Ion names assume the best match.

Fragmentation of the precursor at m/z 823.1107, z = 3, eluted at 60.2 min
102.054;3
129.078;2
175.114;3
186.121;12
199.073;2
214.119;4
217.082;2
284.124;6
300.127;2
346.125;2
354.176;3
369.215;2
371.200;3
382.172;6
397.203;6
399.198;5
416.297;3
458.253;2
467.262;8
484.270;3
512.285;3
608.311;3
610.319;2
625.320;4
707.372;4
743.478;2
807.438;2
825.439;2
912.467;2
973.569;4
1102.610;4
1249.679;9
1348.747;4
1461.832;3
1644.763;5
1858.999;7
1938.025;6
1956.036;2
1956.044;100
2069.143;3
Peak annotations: {"y3 +IKR": 416.297, "y6 +LVD": 743.478, "y8 +TE": 973.569, "y9 +E": 1102.610, "y10 +F": 1249.679, "y11 +V": 1348.747, "y12 +L": 1461.832, "y16": 1858.999, "y17 +P": 1956.044, "y18 +I": 2069.143, "b4": 300.127, "b5 +V": 399.198, "b6 +I": 512.285, "y17-H2O": 1938.025, "b5-NH3": 382.172, "int. NV": 214.119, "int. PNADLV": 610.319, "immonium E": 102.054}
Ranked matches:
#1 GAGNVIPPNADLVFETELVDIKR [confident, 99%]
Modified residues: none; Elemental formula: C110H179N29O35; Error: -0.6 ppm; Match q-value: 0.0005; Residues the ladder does not order: G1-N4, P8-D11, T16-E17, L18-D20, I21-R23

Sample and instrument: Protein digestion was performed with trypsin.